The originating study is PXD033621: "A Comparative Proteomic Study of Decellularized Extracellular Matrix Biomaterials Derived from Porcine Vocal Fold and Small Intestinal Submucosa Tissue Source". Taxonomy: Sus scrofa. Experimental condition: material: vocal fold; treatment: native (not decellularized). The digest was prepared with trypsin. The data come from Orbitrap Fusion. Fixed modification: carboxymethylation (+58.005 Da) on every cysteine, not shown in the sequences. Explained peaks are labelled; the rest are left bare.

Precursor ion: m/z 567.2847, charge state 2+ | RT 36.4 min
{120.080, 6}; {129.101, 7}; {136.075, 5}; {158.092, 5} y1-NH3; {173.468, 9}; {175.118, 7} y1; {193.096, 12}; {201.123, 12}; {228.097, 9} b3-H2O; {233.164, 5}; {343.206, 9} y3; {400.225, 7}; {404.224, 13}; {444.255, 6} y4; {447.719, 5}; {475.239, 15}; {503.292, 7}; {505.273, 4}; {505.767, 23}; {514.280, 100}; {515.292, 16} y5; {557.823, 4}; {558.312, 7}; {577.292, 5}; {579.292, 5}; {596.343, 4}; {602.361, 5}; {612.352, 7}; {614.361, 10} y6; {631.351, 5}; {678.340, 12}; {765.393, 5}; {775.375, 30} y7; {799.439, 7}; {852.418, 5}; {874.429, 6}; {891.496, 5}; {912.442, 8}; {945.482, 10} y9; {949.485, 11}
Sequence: STGLCVATPAR
Reliability: high
Modified residues: only the fixed ones
Elemental formula: C46H80N14O17S
Cleavages seen: 7 of 10
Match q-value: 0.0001
Stretches of unproven order: S1-T2, G3-L4, P9-A10